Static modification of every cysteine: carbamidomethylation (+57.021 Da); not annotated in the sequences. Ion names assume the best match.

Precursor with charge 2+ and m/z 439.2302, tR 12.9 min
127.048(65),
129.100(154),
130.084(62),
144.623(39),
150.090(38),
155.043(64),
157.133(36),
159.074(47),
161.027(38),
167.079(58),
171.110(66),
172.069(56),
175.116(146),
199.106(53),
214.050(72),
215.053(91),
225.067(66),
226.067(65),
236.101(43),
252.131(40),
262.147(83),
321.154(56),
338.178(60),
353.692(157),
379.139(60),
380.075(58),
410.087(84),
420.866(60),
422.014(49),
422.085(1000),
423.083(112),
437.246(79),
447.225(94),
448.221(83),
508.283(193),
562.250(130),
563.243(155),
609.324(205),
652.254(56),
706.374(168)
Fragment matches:
m/z 175.116: y_1+
m/z 338.178: y_2+
m/z 437.246: y_3+
m/z 508.283: y_4+
m/z 609.324: y_5+
m/z 706.374: y_6+
m/z 353.692: y_6++
m/z 172.069: b_2+
m/z 321.154: y_2-NH3+
m/z 155.043: b_2-NH3+
Ranked matches:
* GNPTAVYR, near certain, 99%
Calculated monoisotopic mass: 876.4454 Da
Share of listed intensity explained: 28%
Backbone bonds with an ion: 6 of 7
Observed mass: 876.446 Da
Order taken from the database: G1-N2

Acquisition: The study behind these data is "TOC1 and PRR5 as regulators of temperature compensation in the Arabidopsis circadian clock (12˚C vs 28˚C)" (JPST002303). Taxon: Arabidopsis thaliana. Digested with trypsin. Peptides were fragmented with HCD and the spectra were recorded on Orbitrap Exploris 480.